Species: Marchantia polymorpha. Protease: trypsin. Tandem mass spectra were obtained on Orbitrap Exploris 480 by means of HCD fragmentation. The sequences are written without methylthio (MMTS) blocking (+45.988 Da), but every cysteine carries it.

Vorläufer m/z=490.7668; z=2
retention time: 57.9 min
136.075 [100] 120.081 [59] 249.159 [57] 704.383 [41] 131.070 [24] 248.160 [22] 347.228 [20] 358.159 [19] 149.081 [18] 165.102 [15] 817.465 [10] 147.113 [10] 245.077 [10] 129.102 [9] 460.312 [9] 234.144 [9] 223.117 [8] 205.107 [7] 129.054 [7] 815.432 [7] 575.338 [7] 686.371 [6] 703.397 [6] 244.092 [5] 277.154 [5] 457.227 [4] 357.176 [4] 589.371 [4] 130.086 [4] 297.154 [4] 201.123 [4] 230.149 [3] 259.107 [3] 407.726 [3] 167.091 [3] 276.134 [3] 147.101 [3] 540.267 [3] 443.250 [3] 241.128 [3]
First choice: YIEDIVTK [99%]
Share of listed intensity explained: 63%
Backbone bonds with an ion: 7 of 7
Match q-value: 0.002
Source protein: 6-phosphogluconate dehydrogenase, decarboxylating (Mp_5g10660, A0AAF6BH09)
Location: 157-164
Taxon: Marchantia polymorpha
Measured neutral mass: 979.519 Da
Residues whose order the peaks leave open: none
Annotated peaks: y1-H2O 129.102, y1-NH3 130.086, immonium Y 136.075, y1 147.113, int. VT 201.123, y2-H2O 230.149, int. ED 245.077, y2 248.160, a2 249.159, b2 277.154, y3 347.228, int. IED 358.159, int. EDIV 457.227, y4 460.312, y5 575.338, y6-H2O 686.371, y6 704.383, y7 817.465